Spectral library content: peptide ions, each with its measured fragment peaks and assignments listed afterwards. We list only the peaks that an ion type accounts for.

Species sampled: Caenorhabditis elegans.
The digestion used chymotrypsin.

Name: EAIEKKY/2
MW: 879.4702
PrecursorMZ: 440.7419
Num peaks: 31
101.108 3 immonium K
102.055 26 a1
136.076 80 immonium Y
157.134 29 internal AI-CO
173.092 61 a2
182.081 39 y1
185.129 10 internal AI
201.087 33 b2
215.139 14 internal IE-CO
240.135 100 internal EK-H2O
243.134 14 internal IE
257.198 47 internal KK
258.145 16 internal EK
275.156 7 y4-H2O++
292.166 4 y2-H2O
293.150 21 y2-NH3
296.161 16 b3-H2O
310.177 89 y2
314.172 6 b3
368.230 21 internal EKK-H2O
371.230 4 internal IEK
386.241 27 internal EKK
420.261 3 y3-H2O
438.272 47 y3
499.325 9 internal IEKK
549.304 33 y4-H2O
567.314 41 y4
571.309 4 b5
680.398 29 y5
699.404 27 b6
751.437 15 y6
Reliability: firm

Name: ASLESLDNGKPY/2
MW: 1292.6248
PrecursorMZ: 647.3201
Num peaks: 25
131.081 7 a2
141.066 4 b2-H2O
159.076 19 b2
254.150 54 b3-H2O
272.161 8 b3
279.134 100 y2
287.099 6 internal DNG
300.167 11 internal NGK
312.156 17 internal SLE-H2O
316.150 5 internal SLD
330.166 16 internal SLE
343.161 4 internal LDN
383.193 5 b4-H2O
407.230 7 y3
415.193 6 internal DNGK
430.193 4 internal SLDN
445.193 4 internal ESLD
464.251 10 y4
578.293 10 y5
693.320 16 y6
806.404 10 y7
876.408 4 y8-NH3
893.436 30 y8
1004.467 7 y9-H2O
1022.478 19 y9
Reliability: firm

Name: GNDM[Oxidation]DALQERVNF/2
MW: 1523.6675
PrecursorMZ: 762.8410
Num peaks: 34
155.045 6 b2-NH3
166.086 8 y1
172.071 13 b2
263.070 20 internal DM[Oxidation]
263.103 10 y2-NH3
269.088 6 b3-H2O
270.072 16 b3-NH3
280.129 11 y2
287.099 26 b3
334.107 9 internal M[Oxidation]DA
370.135 5 b4-CH4SO
378.097 17 internal DM[Oxidation]D
414.210 5 internal QER
417.108 10 b4-NH3
449.135 9 internal DM[Oxidation]DA
485.165 6 b5-CH4SO
499.261 6 internal ERVN
531.153 6 b5-H2O
535.299 34 y4
556.201 10 b6-CH4SO
664.342 47 y5
774.390 10 y6-H2O
775.375 22 y6-NH3
792.401 100 y6
905.485 100 y7
959.497 6 y8-NH3
976.523 75 y8
1074.518 10 y9-NH3
1082.490 9 b10-CH4SO
1091.550 74 y9
1146.485 7 b10
1174.585 20 y10-CH4SO
1289.615 13 y11-CH4SO
1353.622 4 y11
Reliability: firm

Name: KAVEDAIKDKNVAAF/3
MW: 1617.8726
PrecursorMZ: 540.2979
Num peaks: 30
143.082 6 internal AA
143.118 18 internal AV-CO
166.086 100 y1
171.113 16 internal AV
183.113 14 b2-NH3
200.139 8 b2
229.118 7 internal VE
237.124 44 y2
244.130 6 internal KD
281.198 8 b3-H2O
299.208 10 b3
344.146 7 internal VED
415.183 15 internal AVED
525.268 7 b5-H2O
543.279 28 b5
597.290 14 b6-NH3
614.317 32 b6
764.394 7 y7
892.490 15 y8
970.523 8 b9
1098.619 10 b10
1194.652 7 b11-H2O
1212.662 15 b11
1293.717 7 b12-H2O
1311.737 33 b12
1354.771 46 a13
1382.767 14 b13
1419.757 9 y13
1425.809 11 a14
1453.801 45 b14
Reliability: firm

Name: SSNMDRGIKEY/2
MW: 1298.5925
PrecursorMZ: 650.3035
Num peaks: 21
136.076 27 immonium Y
143.118 20 internal GI-CO
147.076 33 a2
171.113 11 internal GI
175.071 26 b2
182.081 60 y1
289.114 14 b3
293.113 54 y2-H2O
439.220 17 y3
550.762 38 b10-H2O++
691.284 11 b6
748.305 39 b7
833.396 100 a8
844.362 15 b8-NH3
861.390 67 b8
880.452 16 y7
971.478 13 b9-H2O
989.482 85 b9
1011.492 15 y8
1118.526 76 b10
1125.538 25 y9
Reliability: firm